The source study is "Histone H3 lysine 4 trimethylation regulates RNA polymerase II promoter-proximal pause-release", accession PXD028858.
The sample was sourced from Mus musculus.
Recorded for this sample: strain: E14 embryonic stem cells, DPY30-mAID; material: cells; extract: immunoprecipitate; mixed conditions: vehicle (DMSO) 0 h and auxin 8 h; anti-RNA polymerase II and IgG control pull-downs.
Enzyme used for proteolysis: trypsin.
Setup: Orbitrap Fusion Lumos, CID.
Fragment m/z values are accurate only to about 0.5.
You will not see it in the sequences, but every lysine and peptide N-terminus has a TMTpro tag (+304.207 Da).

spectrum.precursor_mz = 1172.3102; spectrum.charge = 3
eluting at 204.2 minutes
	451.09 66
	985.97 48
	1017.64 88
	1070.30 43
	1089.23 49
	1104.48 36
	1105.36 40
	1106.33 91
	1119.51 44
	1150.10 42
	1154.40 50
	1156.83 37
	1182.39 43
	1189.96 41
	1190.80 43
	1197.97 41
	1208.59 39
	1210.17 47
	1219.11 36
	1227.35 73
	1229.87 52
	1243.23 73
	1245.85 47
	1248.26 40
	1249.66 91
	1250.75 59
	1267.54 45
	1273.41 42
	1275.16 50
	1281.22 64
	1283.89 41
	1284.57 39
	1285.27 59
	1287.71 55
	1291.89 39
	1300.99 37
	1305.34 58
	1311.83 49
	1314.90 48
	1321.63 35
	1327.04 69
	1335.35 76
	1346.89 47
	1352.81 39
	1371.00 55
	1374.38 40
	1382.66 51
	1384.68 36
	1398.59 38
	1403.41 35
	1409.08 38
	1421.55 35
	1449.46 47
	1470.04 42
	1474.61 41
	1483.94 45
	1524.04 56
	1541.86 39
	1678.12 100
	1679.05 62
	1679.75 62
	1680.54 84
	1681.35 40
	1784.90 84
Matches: unassigned